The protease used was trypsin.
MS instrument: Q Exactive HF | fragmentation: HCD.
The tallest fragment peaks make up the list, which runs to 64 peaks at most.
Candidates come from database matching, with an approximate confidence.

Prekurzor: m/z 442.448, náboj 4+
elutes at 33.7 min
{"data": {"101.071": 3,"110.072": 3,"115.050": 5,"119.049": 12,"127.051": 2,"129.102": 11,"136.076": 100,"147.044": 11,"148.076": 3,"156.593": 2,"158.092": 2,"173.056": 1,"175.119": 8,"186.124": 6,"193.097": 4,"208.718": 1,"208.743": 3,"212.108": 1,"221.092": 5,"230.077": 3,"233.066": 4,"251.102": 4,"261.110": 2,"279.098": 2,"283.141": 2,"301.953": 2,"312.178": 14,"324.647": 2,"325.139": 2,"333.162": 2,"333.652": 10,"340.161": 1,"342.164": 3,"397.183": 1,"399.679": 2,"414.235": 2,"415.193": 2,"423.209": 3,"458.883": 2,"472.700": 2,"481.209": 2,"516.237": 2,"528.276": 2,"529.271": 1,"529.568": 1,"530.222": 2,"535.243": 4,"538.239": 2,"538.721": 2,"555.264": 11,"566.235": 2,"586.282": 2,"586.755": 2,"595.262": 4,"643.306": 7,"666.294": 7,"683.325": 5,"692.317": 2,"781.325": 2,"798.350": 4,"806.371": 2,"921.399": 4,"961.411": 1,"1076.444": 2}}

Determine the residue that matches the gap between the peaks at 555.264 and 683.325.
gap=128.061; residue=glutamine (Q); residue mass=128.059

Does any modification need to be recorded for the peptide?
No, none to report.

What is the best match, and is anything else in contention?
1. YGGDGKLDYDQNEHR | very high, 99%

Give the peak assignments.
136.076 = Imm-Y | 312.178 = y2 | 555.264 = y4 | 333.652 = y5-NH3++ | 175.119 = y1 | 666.294 = y5-NH3 | 186.124 = internal GK | 221.092 = b2 | 683.325 = y5 | 115.050 = internal GG | 193.097 = a2 | 251.102 = internal DY-CO | 535.243 = y14+++ | 798.350 = y6 | 595.262 = y9++ | 101.071 = Imm-Q | 342.164 = y5++ | 423.209 = y3-H2O | 230.077 = internal GGD | 110.072 = Imm-H | 156.593 = y2++ | 458.883 = y11+++ | 481.209 = y7++ | 806.371 = b8 | 538.721 = y8++ | 333.162 = y5-H2O++ | 279.098 = internal DY | 538.239 = y4-NH3 | 399.679 = y6++ | 516.237 = y13+++ | 414.235 = internal DGKL | 781.325 = y6-NH3 | 472.700 = y7-NH3++ | 158.092 = y1-NH3 | 586.755 = y9-NH3++ | 1076.444 = y8 | 397.183 = y9+++ | 173.056 = internal GD | 212.108 = y3-H2O++ | 961.411 = y7

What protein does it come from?
Alpha-amylase 1 (AMY1, Q8VZ56), residues 235 to 249 (other genes whose proteins hold it: 2).